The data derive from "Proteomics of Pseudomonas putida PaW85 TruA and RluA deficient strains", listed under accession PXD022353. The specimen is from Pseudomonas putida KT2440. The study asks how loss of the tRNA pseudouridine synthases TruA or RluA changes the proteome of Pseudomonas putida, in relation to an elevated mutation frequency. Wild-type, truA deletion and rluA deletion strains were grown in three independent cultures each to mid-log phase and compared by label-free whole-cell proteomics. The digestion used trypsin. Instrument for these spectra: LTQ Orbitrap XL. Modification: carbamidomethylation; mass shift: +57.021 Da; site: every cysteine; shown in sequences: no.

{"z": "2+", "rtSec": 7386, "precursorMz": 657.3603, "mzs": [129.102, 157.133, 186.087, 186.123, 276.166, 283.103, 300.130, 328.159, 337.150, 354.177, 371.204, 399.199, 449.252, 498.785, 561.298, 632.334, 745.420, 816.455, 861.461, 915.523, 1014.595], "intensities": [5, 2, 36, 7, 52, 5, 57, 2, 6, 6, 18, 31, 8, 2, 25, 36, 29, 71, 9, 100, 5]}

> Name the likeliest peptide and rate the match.
ANNVVAIAGIDTR
Chance of being right: 99%

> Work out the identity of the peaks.
276.166 y(2) | 561.298 y(5) | 632.334 y(6) | 745.420 y(7) | 816.455 y(8) | 915.523 y(9) | 1014.595 y(10) | 186.087 b(2) | 300.130 b(3) | 399.199 b(4) | 283.103 b(3)-NH3 | 371.204 a(4) | 328.159 int NNV

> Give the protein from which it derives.
Carbamoyl phosphate synthase small chain (carA, Q88DU5), residues 104 to 116.

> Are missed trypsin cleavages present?
None were missed.